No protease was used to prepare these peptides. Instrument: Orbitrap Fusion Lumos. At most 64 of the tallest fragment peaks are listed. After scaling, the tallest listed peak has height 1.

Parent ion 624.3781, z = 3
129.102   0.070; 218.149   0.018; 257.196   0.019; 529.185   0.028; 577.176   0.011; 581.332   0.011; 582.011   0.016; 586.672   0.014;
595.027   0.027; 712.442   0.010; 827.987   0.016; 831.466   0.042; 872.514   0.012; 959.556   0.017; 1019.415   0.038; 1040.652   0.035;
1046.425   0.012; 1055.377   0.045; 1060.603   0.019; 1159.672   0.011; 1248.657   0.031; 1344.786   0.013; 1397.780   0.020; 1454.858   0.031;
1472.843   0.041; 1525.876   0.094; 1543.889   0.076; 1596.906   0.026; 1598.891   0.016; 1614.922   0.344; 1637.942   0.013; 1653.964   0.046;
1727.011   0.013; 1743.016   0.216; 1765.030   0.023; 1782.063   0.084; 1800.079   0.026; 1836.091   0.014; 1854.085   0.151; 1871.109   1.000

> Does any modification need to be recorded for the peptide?
No, none.

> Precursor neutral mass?
1870.112 Da, where the mass equals 3 times (m/z − 1.00728).

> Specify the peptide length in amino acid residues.
19 residues.

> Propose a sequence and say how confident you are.
KKAAGAGKVTKSAQKAQKA (confidence 99%)

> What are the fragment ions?
129.10 b2(2+); 218.15 y2; 257.20 b2; 712.44 b8; 831.47 y8; 959.56 y9; 1040.65 b11; 1060.60 y10; 1159.67 y11; 1344.79 y13; 1454.86 b15; 1472.84 y15; 1525.88 y16-18; 1543.89 y16; 1596.91 y17-18; 1614.92 y17; 1653.96 b17; 1743.02 y18; 1765.03 b18-17; 1782.06 b18; 1871.11 p